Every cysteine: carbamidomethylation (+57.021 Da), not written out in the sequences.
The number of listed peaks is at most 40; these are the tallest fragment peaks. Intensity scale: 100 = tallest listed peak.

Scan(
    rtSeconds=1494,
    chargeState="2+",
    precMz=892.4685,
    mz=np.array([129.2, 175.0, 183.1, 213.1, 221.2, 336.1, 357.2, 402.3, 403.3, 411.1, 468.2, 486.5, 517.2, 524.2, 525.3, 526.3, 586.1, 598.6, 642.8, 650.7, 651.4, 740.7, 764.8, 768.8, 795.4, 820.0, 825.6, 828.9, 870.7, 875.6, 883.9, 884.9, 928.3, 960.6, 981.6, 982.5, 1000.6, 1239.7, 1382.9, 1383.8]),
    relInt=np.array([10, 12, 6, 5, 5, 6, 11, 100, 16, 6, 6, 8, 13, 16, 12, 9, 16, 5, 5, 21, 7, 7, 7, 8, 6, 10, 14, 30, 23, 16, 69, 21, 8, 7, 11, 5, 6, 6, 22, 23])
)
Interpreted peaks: y4 (402.3), precursor-H2O++ (883.9), y15++ (828.9), b12 isotope (1383.8), b12 (1382.9), y12++ (650.7), y11++ (586.1), y4 isotope (403.3), y5 (517.2), y1 (175.0), y9-NH3 (981.6), b4-NH3 (468.2), a11 (1239.7)
Best match: KQVEEATPVREDLGGR
Confidence in the match: 0.99
Mods: none | Molecular formula: C74H126N24O27 | Calculated mass: 1782.9224 Da | Precursor error: +0.0 ppm | Intensity explained: 58% | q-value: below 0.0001 | Measured neutral mass: 1782.922 Da

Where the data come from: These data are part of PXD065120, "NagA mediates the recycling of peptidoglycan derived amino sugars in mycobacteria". Taxon: Mycolicibacterium smegmatis. Experimental condition: material: whole cells; medium: Middlebrook 7H9; time: mid-exponential phase (OD600 0.8); genotype: nagA deletion mutant. The proteins were cleaved with trypsin. These spectra were measured on Orbitrap Fusion. Fragment masses are of low resolution, good to about 0.5 m/z.